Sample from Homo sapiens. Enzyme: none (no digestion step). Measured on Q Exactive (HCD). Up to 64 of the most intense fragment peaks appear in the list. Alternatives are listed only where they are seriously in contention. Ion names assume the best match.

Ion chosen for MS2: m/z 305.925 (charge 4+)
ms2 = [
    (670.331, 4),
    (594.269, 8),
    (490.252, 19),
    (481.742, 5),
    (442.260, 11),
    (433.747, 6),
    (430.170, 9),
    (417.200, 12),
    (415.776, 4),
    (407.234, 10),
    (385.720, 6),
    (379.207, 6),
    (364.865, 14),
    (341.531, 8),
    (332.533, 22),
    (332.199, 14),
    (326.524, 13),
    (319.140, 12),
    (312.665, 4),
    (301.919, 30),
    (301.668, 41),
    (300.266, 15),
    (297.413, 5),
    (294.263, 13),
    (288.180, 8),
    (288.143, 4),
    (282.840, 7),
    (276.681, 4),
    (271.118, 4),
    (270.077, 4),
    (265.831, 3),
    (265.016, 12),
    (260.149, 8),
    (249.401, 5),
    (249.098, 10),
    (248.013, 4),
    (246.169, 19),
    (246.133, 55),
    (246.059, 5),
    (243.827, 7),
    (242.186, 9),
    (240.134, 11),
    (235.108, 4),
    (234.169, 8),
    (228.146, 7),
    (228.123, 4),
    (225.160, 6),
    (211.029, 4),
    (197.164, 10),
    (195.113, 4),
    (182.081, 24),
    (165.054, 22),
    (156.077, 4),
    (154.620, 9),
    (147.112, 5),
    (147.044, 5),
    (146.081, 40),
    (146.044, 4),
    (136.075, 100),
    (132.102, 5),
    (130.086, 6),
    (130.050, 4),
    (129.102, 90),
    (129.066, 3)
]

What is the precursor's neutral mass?
The neutral mass is 1219.671 Da, from (m/z − 1.00728) × 4.

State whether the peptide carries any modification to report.
No, nothing to report.

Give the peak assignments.
182.08 -> y1 +Y | 319.14 -> y2 +H | 594.27 -> y4 +FQ | 490.25 -> y7²⁺ +KEK | 364.87 -> y8³⁺ +L | 242.19 -> b2 +KL | 430.17 -> y3-NH3 | 417.20 -> y6-H2O²⁺ | 481.74 -> y7-NH3²⁺ | 225.16 -> b2-NH3 | 301.67 -> precursor-NH3⁴⁺ | 136.08 -> immonium Y | 301.92 -> precursor-NH3⁴⁺ iso1

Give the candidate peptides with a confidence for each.
KLKEKFQHY [99%]

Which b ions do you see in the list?
b2.

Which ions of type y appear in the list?
y1, y2, y4, y7 and y8.

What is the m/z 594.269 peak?
For m/z 594.269, the assignment is y4: the last 4 residues (FQHY), charge 1+.

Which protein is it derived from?
DDB1- and CUL4-associated factor 13 (DCAF13, Q9NV06), residues 376 to 384.